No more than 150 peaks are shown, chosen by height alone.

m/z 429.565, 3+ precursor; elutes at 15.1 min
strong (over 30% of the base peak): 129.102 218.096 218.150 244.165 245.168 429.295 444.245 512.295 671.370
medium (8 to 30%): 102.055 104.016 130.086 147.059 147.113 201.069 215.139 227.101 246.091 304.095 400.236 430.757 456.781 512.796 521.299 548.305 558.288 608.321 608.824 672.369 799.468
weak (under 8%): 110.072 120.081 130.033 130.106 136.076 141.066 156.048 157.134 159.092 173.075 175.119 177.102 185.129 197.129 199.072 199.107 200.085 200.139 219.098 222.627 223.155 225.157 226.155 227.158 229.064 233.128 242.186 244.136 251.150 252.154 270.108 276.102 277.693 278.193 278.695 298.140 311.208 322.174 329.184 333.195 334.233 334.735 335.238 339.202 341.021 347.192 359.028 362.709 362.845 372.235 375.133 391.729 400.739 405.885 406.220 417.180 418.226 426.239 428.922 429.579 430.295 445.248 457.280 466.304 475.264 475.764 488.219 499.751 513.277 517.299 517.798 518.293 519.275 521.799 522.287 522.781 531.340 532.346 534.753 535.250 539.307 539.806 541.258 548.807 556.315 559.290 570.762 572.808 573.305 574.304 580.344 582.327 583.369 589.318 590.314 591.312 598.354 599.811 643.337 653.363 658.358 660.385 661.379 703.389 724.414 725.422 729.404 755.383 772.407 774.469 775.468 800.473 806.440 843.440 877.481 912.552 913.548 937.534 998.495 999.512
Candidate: AC[+71.0371]EIKLNPEAK
Match probability: 90%
PTMs: propionamide on C2; Chemical formula: C55H95N15O18S; Calculated mass: 1285.6700 Da; Source protein: Tetratricopeptide repeat protein (Amuc_1443, B2UKZ2); Position in protein: 56-66; Order taken from the database: none
Interpreted peaks: 147.113 is y1, 218.150 is y2, 347.192 is y3, 444.245 is y4, 222.627 is y4 2+, 558.288 is y5, 671.370 is y6, 799.468 is y7, 400.236 is y7 2+, 912.552 is y8, 456.781 is y8 2+, 521.299 is y9 2+, 608.321 is y10 2+, 405.885 is y10 3+, 246.091 is b2, 375.133 is b3, 488.219 is b4, 843.440 is b7, 129.102 is y1-H2O, 130.086 is y1-NH3, 200.139 is y2-H2O, 329.184 is y3-H2O, 426.239 is y4-H2O, 541.258 is y5-NH3, 653.363 is y6-H2O, 512.295 is y9-H2O 2+, 599.811 is y10-NH3 2+, 218.096 is a2, 199.107 is PE-CO internal, 227.101 is PE internal, 242.186 is IK internal, 276.102 is C[+71.0371]E-CO internal, 298.140 is PEA internal, 304.095 is C[+71.0371]E internal, 417.180 is C[+71.0371]EI internal, 102.055 is imm. E, 130.106 is y1-H2O isotope, 219.098 is a2 isotope, 400.739 is y7 2+ isotope, 406.220 is y10 3+ isotope, 445.248 is y4 isotope, 457.280 is y8 2+ isotope, 512.796 is y9-H2O 2+ isotope, 521.799 is y9 2+ isotope, 559.290 is y5 isotope, 608.824 is y10 2+ isotope, 672.369 is y6 isotope, 800.473 is y7 isotope, 913.548 is y8 isotope

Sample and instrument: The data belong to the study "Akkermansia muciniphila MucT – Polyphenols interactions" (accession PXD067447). In terms of species, the sample is from Akkermansia muciniphila ATCC BAA-835. Sample details: strain: MucT (ATCC BAA-835); material: cells; medium: basal medium; treatment: vehicle control; time: 21 h. The proteins underwent trypsin digestion. These are HCD spectra acquired on Orbitrap Exploris 480.